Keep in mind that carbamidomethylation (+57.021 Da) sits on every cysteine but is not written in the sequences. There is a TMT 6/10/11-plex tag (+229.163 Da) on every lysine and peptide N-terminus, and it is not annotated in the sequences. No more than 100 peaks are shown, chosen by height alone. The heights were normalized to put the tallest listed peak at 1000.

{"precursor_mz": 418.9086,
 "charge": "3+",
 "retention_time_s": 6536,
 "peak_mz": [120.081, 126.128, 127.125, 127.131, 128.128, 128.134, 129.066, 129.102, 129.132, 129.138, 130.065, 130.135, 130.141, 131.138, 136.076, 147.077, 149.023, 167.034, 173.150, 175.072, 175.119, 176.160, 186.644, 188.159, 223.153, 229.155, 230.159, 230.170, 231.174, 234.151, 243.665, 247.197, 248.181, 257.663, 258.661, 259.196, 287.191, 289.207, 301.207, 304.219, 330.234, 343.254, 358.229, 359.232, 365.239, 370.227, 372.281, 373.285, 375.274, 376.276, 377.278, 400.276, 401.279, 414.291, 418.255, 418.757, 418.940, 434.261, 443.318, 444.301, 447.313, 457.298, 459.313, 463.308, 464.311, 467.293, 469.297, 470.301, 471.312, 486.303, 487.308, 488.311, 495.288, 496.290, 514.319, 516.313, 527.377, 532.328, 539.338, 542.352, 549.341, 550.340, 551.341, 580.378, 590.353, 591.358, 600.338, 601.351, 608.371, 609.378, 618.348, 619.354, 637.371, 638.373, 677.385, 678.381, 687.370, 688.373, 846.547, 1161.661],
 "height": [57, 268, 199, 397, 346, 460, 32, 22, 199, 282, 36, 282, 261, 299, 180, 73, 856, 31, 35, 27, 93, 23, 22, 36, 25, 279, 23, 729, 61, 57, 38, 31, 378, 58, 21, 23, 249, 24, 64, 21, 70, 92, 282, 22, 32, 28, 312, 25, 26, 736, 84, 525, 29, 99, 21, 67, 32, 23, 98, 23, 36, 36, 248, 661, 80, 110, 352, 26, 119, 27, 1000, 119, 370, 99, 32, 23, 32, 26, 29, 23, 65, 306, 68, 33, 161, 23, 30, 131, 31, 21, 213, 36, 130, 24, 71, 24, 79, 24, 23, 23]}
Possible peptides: {"GISMSSSK": "99%"}
Mods: only the fixed ones | Formula: C47[13C]8H97N11[15N]2O17S | Calculated mass: 1253.7055 Da | Share of listed intensity explained: 67% | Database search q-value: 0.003 | Protein: Talin-1 (TLN1, Q9Y490) | Residues: 1307-1314 | Species: Homo sapiens | Measured neutral mass: 1253.704 Da | Order not fixed by the main ion series: none
Peak annotations: 487.31: b3, 376.28: y1, 230.17: whole tag, 463.31: y2, 400.28: b2, 128.13: reporter ion, 127.13: reporter ion, 469.30: b3-H2O, 128.13: reporter ion, 372.28: a2, 550.34: y3, 131.14: reporter ion, 130.14: reporter ion, 129.14: reporter ion, 126.13: reporter ion, 130.14: reporter ion, 287.19: b1, 459.31: a3, 618.35: b4, 129.13: reporter ion, 127.13: reporter ion, 590.35: a4, 637.37: y4, 488.31: b3 isotope, 377.28: y1 isotope, 464.31: y2 isotope, 687.37: b5-H2O, 147.08: int SS-CO, 551.34: y3 isotope, 231.17: whole tag isotope, 619.35: b4 isotope, 600.34: b4-H2O, 401.28: b2 isotope, 175.07: int SS, 470.30: b3-H2O isotope, 532.33: y3-H2O, 223.15: y2-H2O++, 373.29: a2 isotope, 688.37: b5-H2O isotope, 638.37: y4 isotope, 259.20: a1, 591.36: a4 isotope

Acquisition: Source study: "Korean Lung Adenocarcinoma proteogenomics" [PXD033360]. Taxon: Homo sapiens. Experimental condition: material: lung tissue; clinical group: never-smoker lung adenocarcinoma without EGFR or ALK alteration; extract: tryptic peptides, high-pH reversed-phase fraction, global proteome; fraction: 13. enzyme=trypsin. The instrument in this experiment was Q Exactive; ions were fragmented by HCD.